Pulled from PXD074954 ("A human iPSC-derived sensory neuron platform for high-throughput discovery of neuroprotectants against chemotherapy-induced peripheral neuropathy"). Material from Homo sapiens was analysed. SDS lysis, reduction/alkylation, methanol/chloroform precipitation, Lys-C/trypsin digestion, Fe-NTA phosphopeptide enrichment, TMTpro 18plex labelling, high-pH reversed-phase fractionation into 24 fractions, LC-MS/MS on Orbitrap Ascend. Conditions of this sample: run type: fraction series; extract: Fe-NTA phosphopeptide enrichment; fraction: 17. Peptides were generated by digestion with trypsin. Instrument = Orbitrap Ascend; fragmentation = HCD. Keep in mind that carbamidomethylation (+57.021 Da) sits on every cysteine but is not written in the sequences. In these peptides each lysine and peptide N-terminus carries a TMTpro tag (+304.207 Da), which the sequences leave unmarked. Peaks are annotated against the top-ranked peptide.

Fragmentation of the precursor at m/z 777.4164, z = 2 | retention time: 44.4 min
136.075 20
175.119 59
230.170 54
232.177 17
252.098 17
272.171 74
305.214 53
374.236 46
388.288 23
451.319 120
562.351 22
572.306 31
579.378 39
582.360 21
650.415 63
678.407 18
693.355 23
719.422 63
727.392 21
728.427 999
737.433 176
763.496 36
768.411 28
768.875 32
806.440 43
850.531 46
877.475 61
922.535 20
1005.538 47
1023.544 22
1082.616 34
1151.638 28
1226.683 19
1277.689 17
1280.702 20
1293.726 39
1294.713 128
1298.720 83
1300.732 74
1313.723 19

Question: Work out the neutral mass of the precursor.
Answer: 1552.818 Da, the result of (m/z minus 1.00728) times 2.

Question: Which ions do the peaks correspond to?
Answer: 451.319 y1 +K, 579.378 y2 +Q, 650.415 y3 +A, 763.496 y4 +L, 850.531 y5 +S, 1082.616 y7 +MT, 562.351 y2-NH3, 693.355 b4-H3PO4, 806.440 b5-H3PO4, 877.475 b6-H3PO4, 1005.538 b7-H3PO4, 728.427 parent-H3PO4^2+, 768.411 parent-H2O^2+, 305.214 intact tag

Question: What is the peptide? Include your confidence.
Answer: S(+79.97)MTSLAQK 98%

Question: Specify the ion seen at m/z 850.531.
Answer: That peak, m/z 850.531, is y5: the last 5 residues (SLAQK), charge 1+.

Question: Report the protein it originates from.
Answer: DmX-like protein 1 (DMXL1, Q9Y485), residues 1285 to 1292.